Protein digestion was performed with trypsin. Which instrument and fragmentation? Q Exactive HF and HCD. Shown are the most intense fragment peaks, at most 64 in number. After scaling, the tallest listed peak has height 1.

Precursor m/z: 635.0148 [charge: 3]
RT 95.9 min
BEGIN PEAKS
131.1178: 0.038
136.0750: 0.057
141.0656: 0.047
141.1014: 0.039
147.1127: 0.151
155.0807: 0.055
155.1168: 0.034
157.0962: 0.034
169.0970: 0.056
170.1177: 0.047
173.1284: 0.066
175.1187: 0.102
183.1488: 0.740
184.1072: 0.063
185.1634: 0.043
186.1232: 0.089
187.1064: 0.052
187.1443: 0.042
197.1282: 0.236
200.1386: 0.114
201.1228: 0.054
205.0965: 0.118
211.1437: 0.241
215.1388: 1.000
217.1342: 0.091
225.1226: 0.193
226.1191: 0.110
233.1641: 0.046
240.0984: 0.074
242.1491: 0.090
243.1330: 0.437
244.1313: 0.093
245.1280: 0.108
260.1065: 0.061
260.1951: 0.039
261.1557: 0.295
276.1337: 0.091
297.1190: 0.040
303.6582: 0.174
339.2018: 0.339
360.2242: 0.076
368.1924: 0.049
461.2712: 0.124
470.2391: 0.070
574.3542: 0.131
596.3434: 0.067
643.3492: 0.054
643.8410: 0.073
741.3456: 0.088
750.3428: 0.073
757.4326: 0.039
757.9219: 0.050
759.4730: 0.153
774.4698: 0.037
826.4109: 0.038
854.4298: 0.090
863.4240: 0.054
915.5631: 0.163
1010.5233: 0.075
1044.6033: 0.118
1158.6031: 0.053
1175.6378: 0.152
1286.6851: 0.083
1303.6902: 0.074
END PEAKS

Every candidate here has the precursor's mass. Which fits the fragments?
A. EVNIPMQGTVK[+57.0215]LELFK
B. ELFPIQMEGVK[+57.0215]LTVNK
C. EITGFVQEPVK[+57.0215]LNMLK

B, that is, ELFPIQMEGVK[+57.0215]LTVNK. Per candidate, the matched b and y ions number 1 for A, 12 for B and 4 for C.

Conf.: high
What each peak is: 147.1127 = y1; 157.0962 = int(GV); 173.1284 = int(TV-CO); 183.1488 = int(PI-CO); 201.1228 = int(TV); 211.1437 = int(PI); 215.1388 = a2; 217.1342 = int(FP-CO); 225.1226 = b2-H2O; 242.1491 = int(IQ); 243.1330 = b2; 244.1313 = y2-NH3; 245.1280 = int(FP); 260.1065 = int(QM); 261.1557 = y2; 339.2018 = int(PIQ); 360.2242 = y3; 461.2712 = y4; 470.2391 = int(PIQM); 574.3542 = y5; 643.3492 = y11-H2O 2+; 643.8410 = y11-NH3 2+; 757.4326 = y13 2+; 759.4730 = y6; 915.5631 = y8; 1044.6033 = y9; 1175.6378 = y10; 1286.6851 = y11-NH3; 1303.6902 = y11